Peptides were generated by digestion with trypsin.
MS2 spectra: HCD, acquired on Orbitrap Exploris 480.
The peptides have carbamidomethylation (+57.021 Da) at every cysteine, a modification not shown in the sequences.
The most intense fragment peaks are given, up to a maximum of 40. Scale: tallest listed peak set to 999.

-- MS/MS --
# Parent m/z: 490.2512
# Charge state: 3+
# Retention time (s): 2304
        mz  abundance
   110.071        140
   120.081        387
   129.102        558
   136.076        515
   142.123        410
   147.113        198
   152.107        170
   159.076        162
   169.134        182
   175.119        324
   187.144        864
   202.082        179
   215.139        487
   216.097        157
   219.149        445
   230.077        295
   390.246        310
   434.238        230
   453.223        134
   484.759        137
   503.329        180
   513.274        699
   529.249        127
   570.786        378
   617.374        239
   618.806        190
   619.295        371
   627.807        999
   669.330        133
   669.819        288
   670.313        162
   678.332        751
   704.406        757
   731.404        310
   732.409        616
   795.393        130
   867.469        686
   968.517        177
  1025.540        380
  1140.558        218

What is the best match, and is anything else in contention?
LTNDGTYSNLSKR (99%)

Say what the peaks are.
136.076: imm Y
159.076: GT internal
175.119: y1
187.144: a2
202.082: SN internal
215.139: b2
216.097: TN internal
230.077: ND internal
390.246: y3
434.238: y7 2+
484.759: y8 2+
503.329: y4
513.274: y9 2+
570.786: y10 2+
617.374: y5
618.806: y11-H2O 2+
619.295: y11-NH3 2+
627.807: y11 2+
669.330: y12-H2O 2+
669.819: y12-NH3 2+
678.332: y12 2+
704.406: y6
867.469: y7
968.517: y8
1025.540: y9
1140.558: y10

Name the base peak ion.
m/z 627.807 corresponds to y11 2+, i.e. the last 11 residues (NDGTYSNLSKR), charge 2+.

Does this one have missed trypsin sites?
Yes, 1: after K12.

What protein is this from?
Small ribosomal subunit protein uS2 (rpsB, Q8A0Z4, Bacteroides thetaiotaomicron), residues 120 to 132; it is shared, with other genes numbering 2.